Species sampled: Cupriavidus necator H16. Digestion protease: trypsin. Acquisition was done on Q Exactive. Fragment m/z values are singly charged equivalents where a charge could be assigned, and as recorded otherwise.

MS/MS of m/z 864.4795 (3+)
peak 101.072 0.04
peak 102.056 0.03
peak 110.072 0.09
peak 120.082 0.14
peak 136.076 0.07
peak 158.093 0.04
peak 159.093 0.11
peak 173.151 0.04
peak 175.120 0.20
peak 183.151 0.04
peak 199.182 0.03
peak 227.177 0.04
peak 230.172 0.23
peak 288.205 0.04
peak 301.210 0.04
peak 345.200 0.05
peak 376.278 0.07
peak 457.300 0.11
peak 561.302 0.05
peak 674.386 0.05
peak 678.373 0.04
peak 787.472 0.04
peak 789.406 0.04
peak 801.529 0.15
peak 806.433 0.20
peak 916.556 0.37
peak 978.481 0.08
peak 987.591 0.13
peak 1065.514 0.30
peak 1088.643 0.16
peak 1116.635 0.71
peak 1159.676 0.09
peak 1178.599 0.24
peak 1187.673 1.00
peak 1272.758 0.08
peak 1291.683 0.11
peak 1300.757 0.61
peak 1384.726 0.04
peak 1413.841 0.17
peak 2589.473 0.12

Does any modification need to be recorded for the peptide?
Yes. On the peptide: a TMT 6/10/11-plex tag on the N-terminus and a TMT 6/10/11-plex tag on K1.

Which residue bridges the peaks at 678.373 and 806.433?
Here the gap is 128.060, a match for glutamine (Q) with its residue mass of 128.059.

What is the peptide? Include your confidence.
1. (+229.16)-K(+229.16)VDDAEALLLSGDQGWFLR | 99%

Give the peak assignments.
175.120,y1
288.205,y2
678.373,y5
806.433,y6
978.481,y8
1065.514,y9
1178.599,y10
1291.683,y11
801.529,b3
916.556,b4
987.591,b5
1116.635,b6
1187.673,b7
1300.757,b8
1413.841,b9
158.093,y1-NH3
789.406,y6-NH3
1088.643,a6
1159.676,a7
1272.758,a8
199.182,int LL-CO
227.177,int LL
101.072,imm Q
102.056,imm E
120.082,imm F
159.093,imm W
230.172,tag ion

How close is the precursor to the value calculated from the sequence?
The error is +0.2 ppm, given a calculated m/z of 864.4793.

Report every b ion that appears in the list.
b3, b4, b5, b6, b7, b8 and b9.

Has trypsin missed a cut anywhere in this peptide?
The enzyme failed to cut after K1, giving a count of 1.

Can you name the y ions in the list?
y1, y2, y5, y6, y8, y9, y10 and y11.